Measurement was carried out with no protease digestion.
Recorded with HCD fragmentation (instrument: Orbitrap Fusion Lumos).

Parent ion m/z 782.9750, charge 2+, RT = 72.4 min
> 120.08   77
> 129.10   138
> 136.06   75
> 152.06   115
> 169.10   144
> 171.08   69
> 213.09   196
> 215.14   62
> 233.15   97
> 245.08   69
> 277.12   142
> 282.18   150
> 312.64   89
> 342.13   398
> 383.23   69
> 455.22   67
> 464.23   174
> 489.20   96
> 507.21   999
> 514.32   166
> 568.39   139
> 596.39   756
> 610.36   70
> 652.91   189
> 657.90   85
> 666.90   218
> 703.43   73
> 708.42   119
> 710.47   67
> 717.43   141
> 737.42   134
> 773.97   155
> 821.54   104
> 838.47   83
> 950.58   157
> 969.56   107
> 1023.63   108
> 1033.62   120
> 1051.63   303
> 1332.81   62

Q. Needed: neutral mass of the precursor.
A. With 1.00728 as the proton mass, (m/z − 1.00728) × 2 = 1563.935 Da.

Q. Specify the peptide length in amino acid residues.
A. Residues: 15.

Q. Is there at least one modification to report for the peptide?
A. No.

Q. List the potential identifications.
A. GLRVGIPKETPALTI [high]

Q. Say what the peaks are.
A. 596.39 b6, 1051.63 b10, 666.90 b13(2+), 514.32 y5, 950.58 b9, 773.97 prec-H2O(2+), 282.18 int PAL, 169.10 int PA, 717.43 b14(2+), 568.39 a6, 1033.62 b10-H2O, 708.42 b14-H2O(2+), 1023.63 a10, 969.56 y9, 821.54 b8, 233.15 y2, 657.90 b13-H2O(2+), 610.36 b12(2+), 383.23 int TPAL, 215.14 y2-H2O, 1332.81 b13

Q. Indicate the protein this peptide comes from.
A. 3-ketoacyl-CoA thiolase, mitochondrial (ACAA2, P42765), residues 74 to 88.